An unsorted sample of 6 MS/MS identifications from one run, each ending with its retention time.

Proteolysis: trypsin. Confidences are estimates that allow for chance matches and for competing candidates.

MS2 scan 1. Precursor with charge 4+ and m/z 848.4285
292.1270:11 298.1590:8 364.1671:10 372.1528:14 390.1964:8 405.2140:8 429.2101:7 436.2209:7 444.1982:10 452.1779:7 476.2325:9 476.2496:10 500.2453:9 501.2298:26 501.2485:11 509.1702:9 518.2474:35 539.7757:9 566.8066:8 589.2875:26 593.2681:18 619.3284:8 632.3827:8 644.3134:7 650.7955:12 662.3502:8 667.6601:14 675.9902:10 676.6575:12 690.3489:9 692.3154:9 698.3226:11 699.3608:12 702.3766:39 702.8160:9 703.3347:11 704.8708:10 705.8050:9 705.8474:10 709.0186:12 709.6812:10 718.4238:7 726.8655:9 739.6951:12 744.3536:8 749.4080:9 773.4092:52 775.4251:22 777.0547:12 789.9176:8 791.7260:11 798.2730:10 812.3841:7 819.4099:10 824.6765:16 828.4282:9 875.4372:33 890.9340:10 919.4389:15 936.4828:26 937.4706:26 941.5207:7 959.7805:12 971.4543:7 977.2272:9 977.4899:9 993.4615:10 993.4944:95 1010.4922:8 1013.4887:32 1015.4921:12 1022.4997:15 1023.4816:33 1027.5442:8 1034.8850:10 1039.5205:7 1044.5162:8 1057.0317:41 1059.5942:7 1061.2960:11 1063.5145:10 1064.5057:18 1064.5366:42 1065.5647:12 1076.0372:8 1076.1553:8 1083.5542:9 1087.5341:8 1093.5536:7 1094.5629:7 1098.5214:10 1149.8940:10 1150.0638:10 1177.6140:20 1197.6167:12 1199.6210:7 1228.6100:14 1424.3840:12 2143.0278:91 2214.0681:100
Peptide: SRDFLAANYM(ox)NLQRPYSVAIAGYALAQQDK 0.99
What each peak is: AGY internal (292.13), y3 (390.20), IAGY internal (405.21), b8-H2O++ (429.21), y4-H2O (500.25), y4-NH3 (501.23), y4 (518.25), y5 (589.29), b10++ (593.27), b5 (619.33), b6 (690.35), b12-NH3++ (698.32), y6 (702.38), b7-NH3 (744.35), y7 (773.41), b8 (875.44), y8-NH3 (919.44), y8 (936.48), y9 (993.49), b17-H2O++ (1013.49), b17++ (1022.50), b18-NH3++ (1063.51), y10 (1064.54), y20-H2O++ (1094.56), b19-H2O++ (1098.52), y11 (1177.61), b21++ (1199.62), b18 (2143.03), b19 (2214.07)
Recorded at 15.3 min

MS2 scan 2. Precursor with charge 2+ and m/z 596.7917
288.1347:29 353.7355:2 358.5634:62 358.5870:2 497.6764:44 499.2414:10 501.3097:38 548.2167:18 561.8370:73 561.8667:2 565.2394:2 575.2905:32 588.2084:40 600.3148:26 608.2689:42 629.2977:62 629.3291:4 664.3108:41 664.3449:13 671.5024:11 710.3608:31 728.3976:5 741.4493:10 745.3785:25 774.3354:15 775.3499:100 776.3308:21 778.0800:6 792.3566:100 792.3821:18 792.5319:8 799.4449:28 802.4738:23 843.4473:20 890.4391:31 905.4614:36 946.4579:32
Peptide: TWIQVDM(ox)QR 0.99
What each peak is: b2 (288.13), y4-NH3 (548.22), y4 (565.24), y5-CH4SO (600.31), y5 (664.31), y6-NH3 (775.35), y6 (792.36), y7 (905.46)
Recorded at 8.5 min

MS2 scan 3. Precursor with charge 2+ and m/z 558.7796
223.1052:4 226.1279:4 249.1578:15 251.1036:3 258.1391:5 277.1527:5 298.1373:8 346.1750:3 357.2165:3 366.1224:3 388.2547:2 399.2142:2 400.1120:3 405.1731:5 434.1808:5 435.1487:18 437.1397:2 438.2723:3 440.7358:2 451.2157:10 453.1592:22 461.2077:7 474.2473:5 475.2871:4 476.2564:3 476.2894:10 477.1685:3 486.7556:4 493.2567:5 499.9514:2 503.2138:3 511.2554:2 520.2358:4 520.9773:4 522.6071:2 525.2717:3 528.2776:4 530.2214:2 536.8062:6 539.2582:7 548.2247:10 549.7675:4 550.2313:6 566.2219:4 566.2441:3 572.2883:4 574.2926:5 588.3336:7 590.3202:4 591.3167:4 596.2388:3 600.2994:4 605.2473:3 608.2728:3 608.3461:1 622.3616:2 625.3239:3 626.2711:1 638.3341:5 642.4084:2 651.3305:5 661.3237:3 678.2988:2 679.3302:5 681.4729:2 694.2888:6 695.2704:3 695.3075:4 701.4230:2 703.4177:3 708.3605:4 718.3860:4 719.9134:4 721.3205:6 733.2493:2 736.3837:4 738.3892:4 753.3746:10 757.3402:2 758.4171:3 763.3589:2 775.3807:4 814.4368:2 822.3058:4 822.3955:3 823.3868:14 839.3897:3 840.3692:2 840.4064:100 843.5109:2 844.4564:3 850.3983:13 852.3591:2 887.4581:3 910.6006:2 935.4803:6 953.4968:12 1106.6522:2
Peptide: YLSYDSIQK 0.99
What each peak is: a2 (249.16), b2 (277.15), b3-H2O (346.18), y3 (388.25), SYDS internal (453.16), y4 (475.29), parent-H2O++ (549.77), y5 (590.32), y6 (753.37), y7-H2O (822.40), y7-NH3 (823.39), y7 (840.41), y8-H2O (935.48), y8 (953.50)
Recorded at 7.7 min

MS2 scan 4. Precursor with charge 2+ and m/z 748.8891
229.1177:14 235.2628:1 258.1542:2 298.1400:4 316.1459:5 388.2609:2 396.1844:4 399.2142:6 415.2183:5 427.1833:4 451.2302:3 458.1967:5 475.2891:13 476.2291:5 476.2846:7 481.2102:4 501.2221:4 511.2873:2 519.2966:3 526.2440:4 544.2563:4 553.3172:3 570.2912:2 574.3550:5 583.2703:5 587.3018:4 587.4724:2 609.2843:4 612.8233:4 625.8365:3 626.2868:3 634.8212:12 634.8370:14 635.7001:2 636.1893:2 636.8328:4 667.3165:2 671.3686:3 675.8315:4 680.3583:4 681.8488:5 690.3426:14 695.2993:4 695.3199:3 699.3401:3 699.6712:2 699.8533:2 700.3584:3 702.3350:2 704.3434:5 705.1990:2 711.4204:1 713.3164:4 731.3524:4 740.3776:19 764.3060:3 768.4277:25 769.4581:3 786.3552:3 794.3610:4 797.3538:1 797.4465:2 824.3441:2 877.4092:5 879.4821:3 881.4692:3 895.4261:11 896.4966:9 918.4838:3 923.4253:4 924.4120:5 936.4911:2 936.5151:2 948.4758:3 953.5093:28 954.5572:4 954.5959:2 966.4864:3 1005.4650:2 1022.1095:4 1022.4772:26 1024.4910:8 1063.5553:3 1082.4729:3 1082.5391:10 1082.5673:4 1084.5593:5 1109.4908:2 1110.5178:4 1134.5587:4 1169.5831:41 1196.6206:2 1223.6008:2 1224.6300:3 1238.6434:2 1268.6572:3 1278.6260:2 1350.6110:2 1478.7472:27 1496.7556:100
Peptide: VEVSEGQGHVSLQK 0.99
What each peak is: b2 (229.12), y3 (388.26), b4 (415.22), y4 (475.29), b5-H2O (526.24), b5 (544.26), y5 (574.36), b6-H2O (583.27), y12-H2O++ (625.84), y12++ (634.84), b13-NH3++ (667.32), b13++ (675.83), y13-H2O++ (690.34), y6 (711.42), parent-NH3++ (740.38), y7 (768.43), b8 (786.36), y8-NH3 (879.48), a9 (895.43), y8 (896.50), b9 (923.43), y9-NH3 (936.49), y9 (953.51), b10-NH3 (1005.47), b10 (1022.48), y10 (1082.57), y11 (1169.58), y12 (1268.66)
Recorded at 5.6 min

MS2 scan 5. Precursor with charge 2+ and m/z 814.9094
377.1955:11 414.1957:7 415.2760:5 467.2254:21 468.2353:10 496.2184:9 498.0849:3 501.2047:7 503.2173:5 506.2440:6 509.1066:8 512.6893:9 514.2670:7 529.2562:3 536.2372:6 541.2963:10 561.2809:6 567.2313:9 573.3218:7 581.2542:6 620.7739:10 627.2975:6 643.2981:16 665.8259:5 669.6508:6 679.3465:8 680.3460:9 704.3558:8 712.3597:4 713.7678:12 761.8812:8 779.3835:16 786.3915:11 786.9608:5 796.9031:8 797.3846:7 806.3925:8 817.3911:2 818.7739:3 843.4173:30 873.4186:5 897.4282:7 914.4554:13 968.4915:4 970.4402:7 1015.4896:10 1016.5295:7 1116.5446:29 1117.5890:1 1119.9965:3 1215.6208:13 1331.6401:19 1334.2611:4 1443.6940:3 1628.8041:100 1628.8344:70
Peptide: ANIDVTTASIHETEK 0.99
What each peak is: y3 (377.20), b4 (414.20), SIHE internal (467.23), y4 (506.24), y5 (643.30), y12++ (665.83), y14++ (779.38), b8 (786.39), parent-NH3++ (806.39), y7 (843.42), b9 (873.42), y8-NH3 (897.43), y8 (914.46), b10-H2O (968.49), y9 (1015.49), y10 (1116.54), y11 (1215.62), y13 (1443.69), parent (1628.80)
Recorded at 7.2 min

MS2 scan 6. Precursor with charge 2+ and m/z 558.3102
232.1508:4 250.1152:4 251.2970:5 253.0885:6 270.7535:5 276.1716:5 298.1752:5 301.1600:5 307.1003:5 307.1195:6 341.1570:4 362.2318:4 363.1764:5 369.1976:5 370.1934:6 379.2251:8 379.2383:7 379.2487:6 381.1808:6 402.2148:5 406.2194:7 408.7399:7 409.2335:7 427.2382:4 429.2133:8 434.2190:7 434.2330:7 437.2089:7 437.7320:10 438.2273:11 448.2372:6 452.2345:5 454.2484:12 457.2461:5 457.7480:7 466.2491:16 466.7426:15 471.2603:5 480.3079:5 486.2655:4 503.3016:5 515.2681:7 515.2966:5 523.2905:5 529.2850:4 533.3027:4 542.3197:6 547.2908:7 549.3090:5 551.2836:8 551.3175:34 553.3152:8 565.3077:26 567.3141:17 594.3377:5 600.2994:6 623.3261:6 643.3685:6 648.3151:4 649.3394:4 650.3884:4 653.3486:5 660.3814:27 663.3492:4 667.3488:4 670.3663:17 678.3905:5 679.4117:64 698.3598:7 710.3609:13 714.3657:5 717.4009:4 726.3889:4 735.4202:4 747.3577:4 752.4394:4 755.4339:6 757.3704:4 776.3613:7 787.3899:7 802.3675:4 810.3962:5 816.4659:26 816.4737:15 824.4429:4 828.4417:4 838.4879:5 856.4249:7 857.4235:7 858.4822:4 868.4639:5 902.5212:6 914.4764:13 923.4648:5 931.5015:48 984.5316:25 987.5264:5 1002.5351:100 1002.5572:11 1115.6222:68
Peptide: IADHKLGSFK 0.99
What each peak is: y2-H2O (276.17), y7++ (408.74), b4 (437.21), y4 (438.23), y8-H2O++ (457.25), y8-NH3++ (457.75), y8++ (466.25), y5-H2O (533.30), b5-H2O (547.29), parent-H2O++ (549.31), y5 (551.32), b5 (565.31), b6-H2O (660.38), b6 (678.39), y6 (679.41), b7-H2O (717.40), b7 (735.42), y7 (816.47), y8-NH3 (914.48), y8 (931.50), y9-H2O (984.53), y9 (1002.54), parent (1115.62)
Recorded at 3.9 min